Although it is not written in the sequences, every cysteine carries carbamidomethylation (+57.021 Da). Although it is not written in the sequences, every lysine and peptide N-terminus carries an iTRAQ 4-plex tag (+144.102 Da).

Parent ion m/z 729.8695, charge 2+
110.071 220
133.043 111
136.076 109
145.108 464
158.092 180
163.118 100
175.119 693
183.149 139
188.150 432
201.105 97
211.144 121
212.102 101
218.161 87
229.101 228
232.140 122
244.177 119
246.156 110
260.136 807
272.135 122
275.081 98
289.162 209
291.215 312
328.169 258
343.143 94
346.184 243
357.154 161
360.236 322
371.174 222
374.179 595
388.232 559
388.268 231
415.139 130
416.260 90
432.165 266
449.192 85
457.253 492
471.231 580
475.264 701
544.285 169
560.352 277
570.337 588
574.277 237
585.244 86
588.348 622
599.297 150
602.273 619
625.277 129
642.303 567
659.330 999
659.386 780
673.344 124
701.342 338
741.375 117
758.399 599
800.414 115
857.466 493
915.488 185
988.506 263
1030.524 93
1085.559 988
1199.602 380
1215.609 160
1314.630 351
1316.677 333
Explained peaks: immonium C(cam) (133.043), tag ion (145.108), y1-NH3 (158.092), y1 (175.119), int PL-CO (183.149), int PM-CO (201.105), int PL (211.144), int NP (212.102), int PM (229.101), a1 (232.140), b1 (260.136), y2-NH3 (272.135), int CN (275.081), y2 (289.162), int PMV (328.169), int NPM (343.143), a2 (346.184), b2-NH3 (357.154), int PLC (371.174), b2 (374.179), y3-NH3 (432.165), y3 (449.192), b3 (471.231), a4 (574.277), b4-NH3 (585.244), b4 (602.273), y5-NH3 (642.303), y5 (659.330), a5 (673.344), b5 (701.342), y6-NH3 (741.375), y6 (758.399), b6 (800.414), y7 (857.466), y8 (988.506), y9 (1085.559), y10 (1199.602)
Best hit: DNPMVVPLCNR
Reliability: 0.99
Other contenders: none in contention
Molecular formula: C58[13C]3H103N18[15N]O18S2
Theoretical neutral mass: 1457.7241 Da
Explained intensity: 60%
Backbone bonds with an ion: 9 of 10
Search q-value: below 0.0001
Protein match: Valine--tRNA ligase (Vars1, Q9Z1Q9)
Species: Mus musculus
Measured neutral mass: 1457.724 Da

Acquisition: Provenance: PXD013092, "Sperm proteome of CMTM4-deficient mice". Sample source (organism): Mus musculus. Proteins were subjected to digestion with trypsin. The instrument used was Q Exactive.